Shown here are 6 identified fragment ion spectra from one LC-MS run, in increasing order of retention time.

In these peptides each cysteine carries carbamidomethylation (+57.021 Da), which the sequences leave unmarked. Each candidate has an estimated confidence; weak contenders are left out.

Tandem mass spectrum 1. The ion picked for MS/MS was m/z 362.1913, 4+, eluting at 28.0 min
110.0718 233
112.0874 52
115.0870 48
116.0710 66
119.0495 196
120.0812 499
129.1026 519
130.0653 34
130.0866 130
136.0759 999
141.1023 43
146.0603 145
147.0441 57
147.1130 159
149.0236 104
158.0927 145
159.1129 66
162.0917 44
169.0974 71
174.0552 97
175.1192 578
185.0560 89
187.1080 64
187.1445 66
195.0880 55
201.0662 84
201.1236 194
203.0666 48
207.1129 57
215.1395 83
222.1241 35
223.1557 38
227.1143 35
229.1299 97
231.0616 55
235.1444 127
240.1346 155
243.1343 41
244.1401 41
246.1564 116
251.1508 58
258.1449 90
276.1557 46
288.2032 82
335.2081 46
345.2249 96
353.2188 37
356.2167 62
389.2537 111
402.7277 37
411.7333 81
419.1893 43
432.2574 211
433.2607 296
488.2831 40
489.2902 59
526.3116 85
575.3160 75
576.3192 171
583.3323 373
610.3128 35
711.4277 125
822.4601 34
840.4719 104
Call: YVDDIEKGHTLR (0.99)
Modified residues: none; Calculated mass: 1444.7310 Da; Bond coverage: 7 of 11; Protein's organism: Mus musculus; Order not fixed by the main ion series: Y1-I5
Assigned peaks: y1 175.12, y2 288.20, y3 389.25, y4 526.31, y5 583.33, y6 711.43, y6^2+ 356.22, y7 840.47, y1-NH3 158.09, y7-H2O 822.46, y7-H2O^2+ 411.73, a2 235.14, imm. H 110.07, imm. R-NH3 112.09, imm. Y 136.08

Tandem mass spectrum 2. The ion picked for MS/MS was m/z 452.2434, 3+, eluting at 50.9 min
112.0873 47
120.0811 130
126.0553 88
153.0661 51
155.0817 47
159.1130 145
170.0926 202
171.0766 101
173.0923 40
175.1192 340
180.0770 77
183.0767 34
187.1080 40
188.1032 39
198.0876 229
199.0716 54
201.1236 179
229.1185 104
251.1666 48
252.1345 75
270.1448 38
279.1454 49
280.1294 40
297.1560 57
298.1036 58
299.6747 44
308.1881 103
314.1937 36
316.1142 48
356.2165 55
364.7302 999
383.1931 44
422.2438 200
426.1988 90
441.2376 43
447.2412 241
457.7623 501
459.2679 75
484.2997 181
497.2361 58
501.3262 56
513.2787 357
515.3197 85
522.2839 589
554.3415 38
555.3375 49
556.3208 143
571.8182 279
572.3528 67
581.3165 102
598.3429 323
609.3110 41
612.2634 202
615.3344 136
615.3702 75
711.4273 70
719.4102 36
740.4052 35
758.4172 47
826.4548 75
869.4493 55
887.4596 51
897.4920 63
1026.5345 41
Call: [Gln->pyro-Glu]-QTVEADINGLRR (0.99)
Modified residues: cyclisation to pyroglutamate on the N-terminus; Calculated mass: 1353.7001 Da; Bond coverage: 8 of 11; Protein's organism: Mus musculus; Order not fixed by the main ion series: Q1-T2, G9-R11
Assigned peaks: y1 175.12, y4 501.33, y4^2+ 251.17, y5 615.37, y5^2+ 308.19, y6^2+ 364.73, y7^2+ 422.24, y8^2+ 457.76, y9^2+ 522.28, y10^2+ 571.82, y2-NH3 314.19, y4-NH3 484.30, y5-NH3 598.34, y5-NH3^2+ 299.67, y6-NH3 711.43, y6-NH3^2+ 356.22, y7-NH3 826.45, y8-NH3 897.49, y9-NH3 1026.53, y9-H2O^2+ 513.28, internal TV 201.12, internal VE 229.12, internal EAD-H2O 298.10, internal EAD 316.11, imm. R-NH3 112.09

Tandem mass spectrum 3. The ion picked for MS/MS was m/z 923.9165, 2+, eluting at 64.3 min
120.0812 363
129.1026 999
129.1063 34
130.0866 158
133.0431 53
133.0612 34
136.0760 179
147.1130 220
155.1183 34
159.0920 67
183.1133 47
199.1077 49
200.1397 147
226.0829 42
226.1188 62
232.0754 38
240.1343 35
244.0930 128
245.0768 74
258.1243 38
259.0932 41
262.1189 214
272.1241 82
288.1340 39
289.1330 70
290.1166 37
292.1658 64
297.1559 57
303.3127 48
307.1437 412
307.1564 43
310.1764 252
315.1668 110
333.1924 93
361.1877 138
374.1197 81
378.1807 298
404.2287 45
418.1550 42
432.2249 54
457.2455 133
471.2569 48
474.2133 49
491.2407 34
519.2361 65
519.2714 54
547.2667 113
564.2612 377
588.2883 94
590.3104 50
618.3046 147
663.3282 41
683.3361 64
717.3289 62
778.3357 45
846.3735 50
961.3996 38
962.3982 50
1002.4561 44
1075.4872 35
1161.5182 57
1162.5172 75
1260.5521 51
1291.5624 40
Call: AKDQNESLDEEMFYK (0.99)
Modified residues: none; Calculated mass: 1845.8091 Da; Bond coverage: 10 of 14; Protein's organism: Mus musculus; Order not fixed by the main ion series: A1-K2, Q4-E6, S7-L8
Assigned peaks: y1 147.11, y2 310.18, y3 457.25, y4 588.29, y5 717.33, y6 846.37, y7 961.40, y9 1161.52, b2 200.14, b3 315.17, y1-H2O 129.10, y1-NH3 130.09, y2-H2O 292.17, b2-NH3 183.11, b3-H2O 297.16, internal DEE 374.12, imm. F 120.08, imm. Y 136.08, y9 isotope 1162.52

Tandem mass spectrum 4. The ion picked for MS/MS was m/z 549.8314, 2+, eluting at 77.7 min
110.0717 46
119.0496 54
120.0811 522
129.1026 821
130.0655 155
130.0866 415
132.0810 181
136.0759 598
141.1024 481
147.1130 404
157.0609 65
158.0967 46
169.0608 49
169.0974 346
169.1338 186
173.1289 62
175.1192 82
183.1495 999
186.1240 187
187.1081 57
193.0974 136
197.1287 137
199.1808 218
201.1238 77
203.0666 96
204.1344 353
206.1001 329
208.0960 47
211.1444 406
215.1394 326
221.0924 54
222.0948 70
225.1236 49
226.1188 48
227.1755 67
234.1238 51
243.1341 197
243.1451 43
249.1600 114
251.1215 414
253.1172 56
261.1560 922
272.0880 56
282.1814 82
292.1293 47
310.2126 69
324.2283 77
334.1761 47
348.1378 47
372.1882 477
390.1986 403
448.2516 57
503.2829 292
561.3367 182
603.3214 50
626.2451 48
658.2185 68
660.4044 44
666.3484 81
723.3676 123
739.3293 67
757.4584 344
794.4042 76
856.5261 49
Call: EIVPVLVSSR (0.90)
Modified residues: none; Calculated mass: 1097.6445 Da; Bond coverage: 6 of 9; Order not fixed by the main ion series: E1-I2, V7-S9
Assigned peaks: y1 175.12, y4 448.25, y5 561.34, y6 660.40, y7 757.46, y8 856.53, b2 243.13, b2-H2O 225.12, a2 215.14

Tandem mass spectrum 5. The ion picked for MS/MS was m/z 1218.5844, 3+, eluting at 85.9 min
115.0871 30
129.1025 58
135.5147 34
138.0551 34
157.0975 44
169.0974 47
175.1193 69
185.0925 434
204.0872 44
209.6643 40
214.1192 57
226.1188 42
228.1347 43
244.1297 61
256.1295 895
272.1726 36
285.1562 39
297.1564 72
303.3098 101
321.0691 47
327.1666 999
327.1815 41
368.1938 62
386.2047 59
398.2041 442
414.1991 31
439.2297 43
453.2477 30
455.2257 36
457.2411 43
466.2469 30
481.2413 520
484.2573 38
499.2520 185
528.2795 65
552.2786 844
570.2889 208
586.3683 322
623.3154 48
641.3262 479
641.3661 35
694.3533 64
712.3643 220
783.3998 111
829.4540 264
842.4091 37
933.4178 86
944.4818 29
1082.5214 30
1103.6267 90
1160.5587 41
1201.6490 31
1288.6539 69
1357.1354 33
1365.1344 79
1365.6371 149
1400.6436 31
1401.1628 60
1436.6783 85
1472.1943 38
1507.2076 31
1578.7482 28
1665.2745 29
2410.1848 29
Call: [Acetyl]-AAAAATAAAAAAPSGGGGGGEEERLEEKSEDQDLQGLR (0.90)
Modified residues: acetylation on the N-terminus; Calculated mass: 3652.7201 Da; Bond coverage: 17 of 37; Order not fixed by the main ion series: A1-A2, P13-E27, S29-E30, Q32-D33, L34-L37
Assigned peaks: y1 175.12, y5 586.37, y7 829.45, y8 944.48, y10 1160.56, y11 1288.65, y26^2+ 1365.13, y27^2+ 1400.64, y30^2+ 1507.21, b2 185.09, b3 256.13, b4 327.17, b5 398.20, b6 499.25, b7 570.29, b8 641.33, b9 712.36, b10 783.40, b6-H2O 481.24, b7-H2O 552.28, b8-H2O 623.32, b9-H2O 694.35, a2 157.10, a3 228.13, internal AP 169.10, internal AAA 214.12, internal AAT-H2O 226.12, internal AAT 244.13, internal AAAA 285.16, internal DLQG 414.20, internal EERL 528.28, y26^2+ isotope 1365.64

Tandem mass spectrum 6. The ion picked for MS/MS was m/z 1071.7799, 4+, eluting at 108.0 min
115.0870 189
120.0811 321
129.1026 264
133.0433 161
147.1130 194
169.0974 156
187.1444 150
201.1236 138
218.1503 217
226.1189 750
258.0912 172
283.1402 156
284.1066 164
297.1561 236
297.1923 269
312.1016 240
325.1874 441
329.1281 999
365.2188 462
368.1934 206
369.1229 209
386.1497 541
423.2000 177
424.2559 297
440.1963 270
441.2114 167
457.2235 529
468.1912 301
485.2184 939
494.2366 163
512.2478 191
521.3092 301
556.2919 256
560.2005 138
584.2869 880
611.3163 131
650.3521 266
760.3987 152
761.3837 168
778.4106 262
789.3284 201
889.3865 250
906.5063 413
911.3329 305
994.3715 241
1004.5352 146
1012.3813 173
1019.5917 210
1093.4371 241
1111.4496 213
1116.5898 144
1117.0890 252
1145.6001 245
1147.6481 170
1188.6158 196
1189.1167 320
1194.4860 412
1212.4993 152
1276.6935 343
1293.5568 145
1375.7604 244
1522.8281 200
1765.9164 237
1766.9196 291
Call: CPAGVVPACHNSEDTVTISGPQAAVNEFVEQLKQEGVFAK (0.99)
Modified residues: only the fixed ones; Calculated mass: 4283.0627 Da; Bond coverage: 20 of 39; Protein's organism: Mus musculus; Order not fixed by the main ion series: C1-P2, P7-I18, S19-G20, P21-V25, N26-E27, G36-V37
Assigned peaks: y1 147.11, y2 218.15, y3 365.22, y5 521.31, y6 650.35, y7 778.41, y8 906.51, y9 1019.59, y10 1147.65, y11 1276.69, y12 1375.76, y13 1522.83, y15 1765.92, y20^2+ 1116.59, y22^2+ 1188.62, b2 258.09, b3 329.13, b4 386.15, b5 485.22, b6 584.29, y1-H2O 129.10, y2-NH3 201.12, y7-H2O 760.40, y7-NH3 761.38, b15-H2O^2+ 789.33, b17-H2O^2+ 889.39, a1 133.04, a5 457.22, a6 556.29, internal PA 169.10, internal PQ 226.12, internal GPQ 283.14, internal PQA 297.16, internal PAGV 325.19, internal PQAA 368.19, internal PAGVV 424.26, imm. F 120.08, y20^2+ isotope 1117.09, y22^2+ isotope 1189.12, y15 isotope 1766.92

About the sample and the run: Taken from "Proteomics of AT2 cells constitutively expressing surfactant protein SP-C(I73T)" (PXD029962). Organism: Mus musculus. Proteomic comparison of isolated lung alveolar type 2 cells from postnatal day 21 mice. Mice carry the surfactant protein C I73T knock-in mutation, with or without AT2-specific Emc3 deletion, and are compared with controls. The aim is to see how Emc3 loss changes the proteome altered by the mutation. Sample conditions: strain: C57BL/6J; material: isolated lung alveolar type 2 cells; genotype: Sftpc I73T knock-in with Emc3 deletion in AT2 cells (I73T/CreERT;Emc3 flox/flox). The proteins underwent trypsin digestion. Setup: Q Exactive HF, HCD.